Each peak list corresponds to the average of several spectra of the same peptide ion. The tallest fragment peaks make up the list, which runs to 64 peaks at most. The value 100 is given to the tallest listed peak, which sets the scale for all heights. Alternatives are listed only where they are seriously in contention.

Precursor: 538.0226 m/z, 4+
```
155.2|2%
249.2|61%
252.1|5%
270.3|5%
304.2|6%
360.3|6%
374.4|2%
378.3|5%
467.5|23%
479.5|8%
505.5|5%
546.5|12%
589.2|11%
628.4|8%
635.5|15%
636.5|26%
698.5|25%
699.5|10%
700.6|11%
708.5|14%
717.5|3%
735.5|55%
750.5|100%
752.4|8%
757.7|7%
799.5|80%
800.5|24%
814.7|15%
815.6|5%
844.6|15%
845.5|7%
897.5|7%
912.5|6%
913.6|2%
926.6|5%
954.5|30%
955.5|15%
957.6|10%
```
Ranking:
#1 LRSDYDFGHTLHANHLPR, near certain
Chemical formula: C95H141N31O27
Explained intensity: 49%
Protein match: Protein disulfide-isomerase (PDI, P52588)
Position in protein: 190-207
Stretches of unproven order: L1-R2, S3-Y5, H12-A13, H15-R18
Fragment ions: 636.5 is y5; 844.6 is y7; 957.6 is y8; 479.5 is y8^2+; 700.6 is y12^2+; 467.5 is y12^3+; 270.3 is b2; 635.5 is b5; 750.5 is b6; 897.5 is b7; 954.5 is b8; 546.5 is b9^2+; 757.7 is b13^2+; 814.7 is b14^2+; 926.6 is a8; 589.2 is b15^3+ or y10-18^2+; 845.5 is y7 isotope; 955.5 is b8 isotope

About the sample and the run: The sample comes from Zea mays. Which fragmentation method? HCD. Fragment masses are of low resolution, good to about 0.5 m/z.